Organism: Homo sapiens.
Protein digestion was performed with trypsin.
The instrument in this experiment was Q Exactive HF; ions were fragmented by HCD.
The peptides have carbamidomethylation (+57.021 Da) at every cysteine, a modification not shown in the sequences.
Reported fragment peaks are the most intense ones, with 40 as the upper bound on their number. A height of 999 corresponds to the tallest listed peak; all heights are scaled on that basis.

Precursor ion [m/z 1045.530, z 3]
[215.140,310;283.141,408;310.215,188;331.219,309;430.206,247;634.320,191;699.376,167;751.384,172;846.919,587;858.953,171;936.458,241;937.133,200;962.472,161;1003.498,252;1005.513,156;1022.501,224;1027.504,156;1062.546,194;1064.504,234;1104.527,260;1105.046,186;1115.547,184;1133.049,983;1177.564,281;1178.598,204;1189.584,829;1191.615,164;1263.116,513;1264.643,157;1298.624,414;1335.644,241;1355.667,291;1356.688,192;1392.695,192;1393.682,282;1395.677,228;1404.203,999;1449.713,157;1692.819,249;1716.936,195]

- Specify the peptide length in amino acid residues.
  A total of 27 residues.

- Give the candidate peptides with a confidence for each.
  ITIPNAFIGSDVVDWLYHNVEGFTDRR, 0.99

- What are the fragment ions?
  b2 at 215.14, int. PNA at 283.14, b3-H2O at 310.22, y2 at 331.22, int. PNAF at 430.21, y6 at 751.38, y13++ at 846.92, y24+++ at 936.46, y8-NH3 at 962.47, y16++ at 1003.50, y18++ at 1104.53, y19++ at 1133.05, y20++ at 1189.58, y21++ at 1263.12, y22++ at 1298.62, y23++ at 1355.67, y11 at 1393.68, y24-NH3++ at 1395.68, y24++ at 1404.20, y13 at 1692.82